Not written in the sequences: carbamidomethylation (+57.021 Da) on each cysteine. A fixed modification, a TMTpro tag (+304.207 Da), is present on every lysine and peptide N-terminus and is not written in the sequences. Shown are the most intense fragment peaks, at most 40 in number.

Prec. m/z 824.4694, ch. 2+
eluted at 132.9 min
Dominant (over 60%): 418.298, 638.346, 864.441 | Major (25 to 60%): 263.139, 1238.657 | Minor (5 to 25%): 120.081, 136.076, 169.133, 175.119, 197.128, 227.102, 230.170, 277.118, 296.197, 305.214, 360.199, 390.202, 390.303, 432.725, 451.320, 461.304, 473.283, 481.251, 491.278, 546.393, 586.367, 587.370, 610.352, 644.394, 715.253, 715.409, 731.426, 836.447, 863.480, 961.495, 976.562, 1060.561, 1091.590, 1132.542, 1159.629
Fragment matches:
263.139 y2 +PF
491.278 b2 +EG
638.346 b3 +F
864.441 b5 +PE
961.495 b6 +P
1060.561 b7 +V
1159.629 b8 +V
610.352 a3
836.447 a5
296.197 int. PVV
120.081 F immonium
305.214 whole tag
Suggested sequence: EGFPEPVVILPF 0.99
Elemental formula: C75[13C]7H123N13[15N]2O20
Monoisotopic mass: 1646.9244 Da
Error: -0.1 ppm
Share of listed intensity explained: 42%
Bonds covered: 7 of 11
Organism: Mus musculus
Measured neutral mass: 1646.924 Da
Termini: one end was not made by the enzyme

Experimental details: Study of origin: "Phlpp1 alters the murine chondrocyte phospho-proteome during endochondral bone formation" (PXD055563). The material is from Mus musculus. Conditions of this sample: material: chondrocytes; extract: total protein (unenriched); fraction: 06. Proteolysis: trypsin. Measurements were performed with Orbitrap Fusion Lumos as the instrument.